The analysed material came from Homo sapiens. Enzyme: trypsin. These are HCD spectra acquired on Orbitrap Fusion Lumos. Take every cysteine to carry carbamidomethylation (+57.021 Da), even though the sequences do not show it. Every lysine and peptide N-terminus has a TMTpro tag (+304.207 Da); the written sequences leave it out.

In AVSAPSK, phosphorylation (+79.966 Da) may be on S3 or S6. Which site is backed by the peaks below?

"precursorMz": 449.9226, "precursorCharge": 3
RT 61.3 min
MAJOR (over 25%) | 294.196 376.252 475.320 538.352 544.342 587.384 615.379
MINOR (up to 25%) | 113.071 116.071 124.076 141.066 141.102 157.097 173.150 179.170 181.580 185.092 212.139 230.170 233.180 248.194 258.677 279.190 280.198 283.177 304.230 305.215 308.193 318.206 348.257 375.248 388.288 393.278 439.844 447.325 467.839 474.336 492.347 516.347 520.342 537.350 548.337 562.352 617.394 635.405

The site is S3, that is, AVS[+79.9663]APSK. The signal assigned to y3++ at 318.206, y2 at 538.352 and y3 at 635.405 is compatible with S3 and not with S6.

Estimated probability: 0.99
Annotated peaks:
- 157.097: internal PS-CO
- 185.092: internal PS
- 305.215: intact tag
- 318.206: y3++
- 348.257: a1
- 376.252: b1
- 447.325: a2
- 475.320: b2
- 520.342: y2-H2O
- 538.352: y2
- 544.342: b3-H3PO4
- 615.379: b4-H3PO4
- 617.394: y3-H2O
- 635.405: y3